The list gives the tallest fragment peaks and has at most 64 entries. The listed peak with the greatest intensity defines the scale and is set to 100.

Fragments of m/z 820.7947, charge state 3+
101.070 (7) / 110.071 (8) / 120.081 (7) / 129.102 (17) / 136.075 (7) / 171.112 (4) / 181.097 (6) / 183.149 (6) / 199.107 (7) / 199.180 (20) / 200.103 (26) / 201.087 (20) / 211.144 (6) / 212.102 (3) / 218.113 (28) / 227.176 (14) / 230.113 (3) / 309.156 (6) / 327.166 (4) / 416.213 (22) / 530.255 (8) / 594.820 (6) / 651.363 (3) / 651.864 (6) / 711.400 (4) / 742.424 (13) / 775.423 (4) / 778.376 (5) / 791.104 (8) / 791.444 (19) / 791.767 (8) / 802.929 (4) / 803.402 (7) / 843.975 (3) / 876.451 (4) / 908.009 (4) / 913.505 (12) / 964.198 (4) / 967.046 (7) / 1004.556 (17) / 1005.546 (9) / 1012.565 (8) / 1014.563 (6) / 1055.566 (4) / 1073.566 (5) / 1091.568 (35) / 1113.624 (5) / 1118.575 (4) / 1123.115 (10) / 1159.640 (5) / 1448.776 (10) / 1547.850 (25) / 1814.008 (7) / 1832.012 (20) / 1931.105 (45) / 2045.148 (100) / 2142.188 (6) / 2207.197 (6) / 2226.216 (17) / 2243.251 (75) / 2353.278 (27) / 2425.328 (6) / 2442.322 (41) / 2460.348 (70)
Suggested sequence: ILYDRNTKSPLFVGKVVNPTQA (0.99)
PTMs: none
Elemental formula: C112H182N30O32
Monoisotopic mass: 2459.3536 Da
Explained intensity: 79%
Backbone bonds with an ion: 14 of 21
Species: Bos taurus
Stretches of unproven order: Y3-T7, K15-V16, Q21-A22
Peak assignments: 101.070 is immonium Q | 120.081 is immonium F | 136.075 is immonium Y | 171.112 is internal PT-CO | 181.097 is internal PT-H2O | 183.149 is internal PL-CO | 199.107 is internal PT | 199.180 is a2 | 200.103 is y2-H2O | 201.087 is y2-NH3 | 211.144 is internal PL | 212.102 is internal NP | 218.113 is y2 | 227.176 is b2 | 230.113 is internal TQ | 309.156 is internal PTQ-H2O | 327.166 is internal PTQ | 416.213 is y4 | 530.255 is y5 | 594.820 is b10(2+) | 651.363 is b11(2+) | 802.929 is b14(2+) | 876.451 is b7 | 908.009 is b16-NH3(2+) | 913.505 is y9 | 1004.556 is b8 | 1012.565 is y10 | 1014.563 is b18-NH3(2+) | 1073.566 is b9-H2O | 1091.568 is b9 | 1113.624 is b20-NH3(2+) | 1159.640 is y11 | 1448.776 is b12 | 1547.850 is b13 | 1814.008 is b16-H2O | 1832.012 is b16 | 1931.105 is b17 | 2045.148 is b18 | 2142.188 is b19 | 2226.216 is b20-NH3 | 2243.251 is b20 | 2353.278 is b21-H2O | 2460.348 is parent

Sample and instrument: The sample originates from Mus musculus. The peptides were analyzed without enzymatic digestion. Mass spectrometer: Q Exactive.